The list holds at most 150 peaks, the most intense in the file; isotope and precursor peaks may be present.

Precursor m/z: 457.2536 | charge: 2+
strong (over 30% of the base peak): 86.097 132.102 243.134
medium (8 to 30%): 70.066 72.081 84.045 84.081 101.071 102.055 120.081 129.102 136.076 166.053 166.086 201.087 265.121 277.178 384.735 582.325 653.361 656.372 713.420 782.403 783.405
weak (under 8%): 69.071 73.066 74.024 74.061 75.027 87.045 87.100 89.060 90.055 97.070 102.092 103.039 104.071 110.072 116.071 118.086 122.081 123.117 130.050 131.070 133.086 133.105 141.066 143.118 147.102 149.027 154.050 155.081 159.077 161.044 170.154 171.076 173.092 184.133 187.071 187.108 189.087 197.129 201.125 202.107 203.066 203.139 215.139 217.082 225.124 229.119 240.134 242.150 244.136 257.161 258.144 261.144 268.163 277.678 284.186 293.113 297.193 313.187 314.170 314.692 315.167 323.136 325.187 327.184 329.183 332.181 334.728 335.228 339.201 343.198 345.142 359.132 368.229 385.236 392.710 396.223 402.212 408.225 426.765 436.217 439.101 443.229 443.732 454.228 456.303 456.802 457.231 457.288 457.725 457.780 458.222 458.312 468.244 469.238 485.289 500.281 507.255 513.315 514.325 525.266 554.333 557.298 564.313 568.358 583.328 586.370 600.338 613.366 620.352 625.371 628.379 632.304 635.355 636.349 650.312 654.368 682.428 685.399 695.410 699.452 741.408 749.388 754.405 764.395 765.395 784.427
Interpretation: KEGPGLAEL
Assignment confidence: 99%
Modified residues: none; Elemental formula: C40H68N10O14; Calculated mass: 912.4916 Da; Error: +1.1 ppm; Backbone bonds with an ion: 6 of 8; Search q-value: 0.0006; Source protein: Vacuolar protein sorting-associated protein 51 homolog (VPS51, Q9UID3); Precursor neutral mass: 912.493 Da; Order not fixed by the main ion series: K1-E2, P4-G5
Peak assignments: 86.097 (immonium L/I); 132.102 (y1); 243.134 (y2-H2O); 653.361 (b7); 782.403 (b8); 582.325 (b6); 102.055 (immonium E); 201.087 (int AE); 84.081 (immonium K-NH3); 70.066 (immonium P); 84.045 (immonium E-H2O); 783.405 (b8 13C); 173.092 (int AE-CO); 654.368 (b7 13C); 583.328 (b6 13C); 187.071 (int EG); 240.134 (b2-H2O); 159.077 (int EG-CO); 635.355 (b7-H2O); 764.395 (b8-H2O); 261.144 (y2); 87.100 (immonium L/I 13C); 469.238 (b5); 564.313 (b6-H2O); 242.150 (int GLA); 244.136 (y2-H2O 13C); 133.105 (y1 13C); 325.187 (int GPGL); 339.201 (int PGLA); 554.333 (a6); 754.405 (a8); 765.395 (b8-H2O 13C); 258.144 (b2); 155.081 (int GP); 468.244 (int PGLAE); 315.167 (b3); 314.170 (y3-H2O); 327.184 (b7++); 332.181 (y3)

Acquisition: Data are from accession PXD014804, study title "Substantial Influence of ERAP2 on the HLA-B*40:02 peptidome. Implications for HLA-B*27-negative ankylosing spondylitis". Sample origin: Homo sapiens. Sample conditions: strain: HMy2.C1R transfected with HLA-B*40:02; material: B lymphoblastoid cells; extract: HLA class I-bound peptides (W6/32 immunoaffinity, acid elution). Enzyme: none (no digestion step). Fragment spectra were generated by HCD and measured on Q Exactive.